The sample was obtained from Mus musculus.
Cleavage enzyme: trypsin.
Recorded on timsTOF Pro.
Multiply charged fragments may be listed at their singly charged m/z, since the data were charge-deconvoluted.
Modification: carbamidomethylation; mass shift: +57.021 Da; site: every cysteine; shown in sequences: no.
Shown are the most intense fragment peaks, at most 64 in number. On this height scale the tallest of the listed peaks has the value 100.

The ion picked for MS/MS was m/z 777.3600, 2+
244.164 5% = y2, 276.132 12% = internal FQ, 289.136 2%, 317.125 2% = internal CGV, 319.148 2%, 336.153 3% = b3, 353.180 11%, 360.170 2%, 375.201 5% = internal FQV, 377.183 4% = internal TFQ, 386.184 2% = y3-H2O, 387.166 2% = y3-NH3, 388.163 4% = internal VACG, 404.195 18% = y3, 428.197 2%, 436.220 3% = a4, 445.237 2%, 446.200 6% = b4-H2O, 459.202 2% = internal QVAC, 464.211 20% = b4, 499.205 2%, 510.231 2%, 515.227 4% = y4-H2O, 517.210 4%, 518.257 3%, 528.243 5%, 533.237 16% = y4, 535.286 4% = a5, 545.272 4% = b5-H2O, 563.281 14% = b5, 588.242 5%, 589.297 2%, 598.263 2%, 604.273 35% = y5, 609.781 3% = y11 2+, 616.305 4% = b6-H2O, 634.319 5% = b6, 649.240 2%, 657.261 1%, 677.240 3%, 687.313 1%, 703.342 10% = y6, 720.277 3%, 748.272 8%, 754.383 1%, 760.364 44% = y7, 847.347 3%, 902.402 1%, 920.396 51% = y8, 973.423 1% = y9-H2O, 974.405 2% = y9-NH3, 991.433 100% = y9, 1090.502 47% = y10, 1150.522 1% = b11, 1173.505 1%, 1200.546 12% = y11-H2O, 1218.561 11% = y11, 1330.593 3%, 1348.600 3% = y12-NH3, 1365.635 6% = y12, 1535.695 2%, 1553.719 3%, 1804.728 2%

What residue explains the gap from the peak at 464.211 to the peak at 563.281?
Delta = 99.070; match: valine (V) (residue mass 99.068).

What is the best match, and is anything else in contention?
1. STFQVACGVAECPK | 99%

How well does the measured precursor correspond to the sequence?
Theoretical m/z = 777.3580, thus error = +2.6 ppm.

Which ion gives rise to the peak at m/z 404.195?
m/z 404.195 is labelled y3, which refers to the last 3 residues (CPK), charge 1+.

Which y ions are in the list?
y2, y3, y4, y5, y6, y7, y8, y9, y10, y11 and y12.